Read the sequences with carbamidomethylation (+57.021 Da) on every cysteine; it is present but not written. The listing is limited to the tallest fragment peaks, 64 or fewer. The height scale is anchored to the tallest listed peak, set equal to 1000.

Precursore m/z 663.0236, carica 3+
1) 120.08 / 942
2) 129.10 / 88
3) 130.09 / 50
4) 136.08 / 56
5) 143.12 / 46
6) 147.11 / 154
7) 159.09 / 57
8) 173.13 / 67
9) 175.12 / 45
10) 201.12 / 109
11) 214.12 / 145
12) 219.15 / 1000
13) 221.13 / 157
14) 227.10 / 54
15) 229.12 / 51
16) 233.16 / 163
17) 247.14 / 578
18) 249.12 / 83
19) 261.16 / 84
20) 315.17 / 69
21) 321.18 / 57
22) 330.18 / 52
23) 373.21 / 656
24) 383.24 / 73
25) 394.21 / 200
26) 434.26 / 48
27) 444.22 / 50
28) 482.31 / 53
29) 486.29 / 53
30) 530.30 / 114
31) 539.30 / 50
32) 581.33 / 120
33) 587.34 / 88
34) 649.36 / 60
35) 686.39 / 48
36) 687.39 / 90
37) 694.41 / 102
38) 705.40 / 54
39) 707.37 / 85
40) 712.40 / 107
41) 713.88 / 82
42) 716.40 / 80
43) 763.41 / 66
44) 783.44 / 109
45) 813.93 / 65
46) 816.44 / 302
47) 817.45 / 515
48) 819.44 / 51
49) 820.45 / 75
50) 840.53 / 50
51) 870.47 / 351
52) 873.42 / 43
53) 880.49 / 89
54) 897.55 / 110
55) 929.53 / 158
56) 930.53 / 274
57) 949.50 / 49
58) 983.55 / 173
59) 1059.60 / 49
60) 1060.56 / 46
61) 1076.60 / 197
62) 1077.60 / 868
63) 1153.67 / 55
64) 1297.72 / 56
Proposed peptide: GGVFTVEGSGLLSATEVHVK (confident, 99%)
Chemical formula: C88H143N23O29
Theoretical neutral mass: 1986.0422 Da
Mass error: +3.4 ppm
Backbone bonds with an ion: 13 of 19
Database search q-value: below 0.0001
Neutral mass: 1986.049 Da
Peak annotations:
* 120.08 = imm. F
* 129.10 = y1-H2O
* 130.09 = y1-NH3
* 147.11 = y1
* 214.12 = b3
* 315.17 = int GSGL
* 383.24 = y3
* 444.22 = b5-H2O
* 482.31 = y4
* 649.36 = y13(2+)
* 712.40 = y6
* 713.88 = y14(2+)
* 763.41 = y15(2+)
* 783.44 = y7
* 813.93 = y16(2+)
* 870.47 = y8
* 983.55 = y9
* 1153.67 = y11
* 1297.72 = y13
Probably mixed in: FVFLTQTIPEK/2 at m/z 661.87, with b2 247.14, y3 373.21, b3 394.21, y4 486.29, y5 587.34, y7 816.44, y8 929.53, y9 1076.60

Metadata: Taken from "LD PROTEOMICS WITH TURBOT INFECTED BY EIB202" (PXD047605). organism=Scophthalmus maximus. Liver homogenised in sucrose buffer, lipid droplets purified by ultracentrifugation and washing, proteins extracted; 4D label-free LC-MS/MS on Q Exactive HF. Sample details: material: liver lipid droplets; time: 48 hours post-injection; treatment: PBS injection (control). The enzyme used for digestion was trypsin. Peptides were fragmented with HCD and the spectra were recorded on Q Exactive HF.